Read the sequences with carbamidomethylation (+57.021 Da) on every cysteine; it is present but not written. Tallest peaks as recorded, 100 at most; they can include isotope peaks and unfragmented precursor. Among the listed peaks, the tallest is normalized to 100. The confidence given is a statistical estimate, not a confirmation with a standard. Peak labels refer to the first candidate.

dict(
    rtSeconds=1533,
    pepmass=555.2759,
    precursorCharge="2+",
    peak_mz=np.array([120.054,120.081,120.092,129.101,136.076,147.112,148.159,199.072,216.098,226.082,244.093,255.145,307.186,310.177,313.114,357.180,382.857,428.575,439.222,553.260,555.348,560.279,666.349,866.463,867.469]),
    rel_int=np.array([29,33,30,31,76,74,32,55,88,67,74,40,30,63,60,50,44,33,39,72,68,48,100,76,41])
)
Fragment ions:
  147.112 y1 +K
  310.177 y2 +Y
  439.222 y3 +E
  553.260 y4 +N
  666.349 y5 +L
  866.463 y7 +SI
  244.093 b2 +NE
  129.101 y1-H2O
  226.082 b2-H2O
  313.114 b3-H2O
  216.098 a2
  357.180 internal LNE
  136.076 immonium Y
  867.469 y7 13C
Proposed peptides:
1. NESILNEYK (prob. 0.99)
Molecular formula: C48H76N12O18
Calculated monoisotopic mass: 1108.5401 Da
Bonds covered: 6 of 8
Measured neutral mass: 1108.537 Da
Residues the ladder does not order: N1-E2, S3-I4

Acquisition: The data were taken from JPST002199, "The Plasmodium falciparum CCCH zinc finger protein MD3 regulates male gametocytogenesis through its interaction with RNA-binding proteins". BioID proximity labelling in gametocytes, streptavidin enrichment of biotinylated proteins, then LC-MS/MS proteomics. Sample conditions: organism: Plasmodium falciparum. Proteolysis: trypsin. Spectra were acquired by HCD fragmentation.